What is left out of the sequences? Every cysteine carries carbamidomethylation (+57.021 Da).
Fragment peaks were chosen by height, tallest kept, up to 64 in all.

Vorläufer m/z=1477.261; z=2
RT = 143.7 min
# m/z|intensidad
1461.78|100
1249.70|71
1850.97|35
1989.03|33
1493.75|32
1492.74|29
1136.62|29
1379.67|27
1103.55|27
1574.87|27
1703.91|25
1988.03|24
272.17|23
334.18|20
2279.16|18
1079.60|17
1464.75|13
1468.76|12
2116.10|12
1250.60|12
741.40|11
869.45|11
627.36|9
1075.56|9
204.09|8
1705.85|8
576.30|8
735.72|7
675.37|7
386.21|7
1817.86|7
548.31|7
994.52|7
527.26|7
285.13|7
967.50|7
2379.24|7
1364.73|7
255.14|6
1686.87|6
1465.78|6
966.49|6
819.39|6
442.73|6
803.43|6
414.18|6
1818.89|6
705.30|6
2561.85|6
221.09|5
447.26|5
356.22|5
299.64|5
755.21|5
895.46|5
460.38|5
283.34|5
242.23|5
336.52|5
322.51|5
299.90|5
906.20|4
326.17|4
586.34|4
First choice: GYILEVYGAHFELPDLGPIGANGLANPR, 99%
Explained intensity: 84%; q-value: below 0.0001; Protein: Homogentisate 1,2-dioxygenase (hgd, A0A8C4HIJ2); Species: Dicentrarchus labrax; Neutral mass: 2952.507 Da; Residues the ladder does not order: G1-Y2, P18-I19, G20-A21, G23-A25, P27-R28
Fragment assignments:
221.09: b(2)
255.14: y(2)-NH3
272.17: y(2)
285.13: int(HF)
326.17: int(LPD)
334.18: b(3)
356.22: int(ILE)
386.21: y(3)
414.18: int(HFE)
447.26: b(4)
527.26: int(HFEL)
548.31: a(5)
576.30: b(5)
627.36: y(6)
675.37: b(6)
741.40: y(7)
869.45: y(9)
895.46: b(8)
966.49: b(9)
967.50: b(9) isotope
994.52: y(19)++
1075.56: a(10)
1079.60: y(11)
1103.55: b(10)
1136.62: y(12)
1249.70: y(13)
1364.73: y(14)
1379.67: b(12)
1461.78: y(15)
1464.75: a(13)
1468.76: precursor-NH3++
1492.74: b(13)
1493.75: b(13) isotope
1574.87: y(16)
1686.87: y(17)-NH3
1703.91: y(17)
1850.97: y(18)
1988.03: y(19)
1989.03: y(19) isotope
2116.10: y(21)
2279.16: y(22)

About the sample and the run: Sample organism: Dicentrarchus labrax. Conditions of this sample: material: liver; time: 85 days of feeding. Proteins were subjected to digestion with trypsin. Instrument = Q Exactive.